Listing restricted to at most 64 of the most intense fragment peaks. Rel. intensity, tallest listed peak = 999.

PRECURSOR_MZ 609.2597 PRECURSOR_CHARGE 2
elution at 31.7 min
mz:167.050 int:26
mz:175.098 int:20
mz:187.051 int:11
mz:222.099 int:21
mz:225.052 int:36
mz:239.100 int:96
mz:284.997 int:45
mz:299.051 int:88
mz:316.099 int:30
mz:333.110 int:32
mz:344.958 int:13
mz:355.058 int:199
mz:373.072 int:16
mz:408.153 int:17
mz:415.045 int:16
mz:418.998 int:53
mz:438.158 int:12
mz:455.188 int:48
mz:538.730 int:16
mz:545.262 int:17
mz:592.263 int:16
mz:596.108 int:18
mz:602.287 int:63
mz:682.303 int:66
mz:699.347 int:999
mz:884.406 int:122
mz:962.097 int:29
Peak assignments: y5 545.262; y6 602.287; y7 699.347; y9 884.406; y7-NH3 682.303; b3-H2O 316.099; b5-CH4SO 455.188
What it could be:
1) GEM(+15.99)GQPGPSGER, high
PTMs: oxidation on M3; Elemental formula: C47H76N16O20S; Mass error: -7.7 ppm; Explained intensity: 63%; Cleavages seen: 4 of 11; Protein's organism: Homo sapiens; Neutral mass: 1216.505 Da; Residues the ladder does not order: G1-M3, G4-Q5, P8-R12

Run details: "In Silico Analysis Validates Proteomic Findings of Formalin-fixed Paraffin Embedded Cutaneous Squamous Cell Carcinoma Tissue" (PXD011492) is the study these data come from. The sample derives from Homo sapiens. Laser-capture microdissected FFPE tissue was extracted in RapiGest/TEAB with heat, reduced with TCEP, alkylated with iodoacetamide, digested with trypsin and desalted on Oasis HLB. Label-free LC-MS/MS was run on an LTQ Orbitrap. Sample conditions: material: skin tissue, formalin-fixed paraffin-embedded, laser-capture microdissected; clinical group: normal skin. Protease used: trypsin. For these measurements the instrument was LTQ Orbitrap.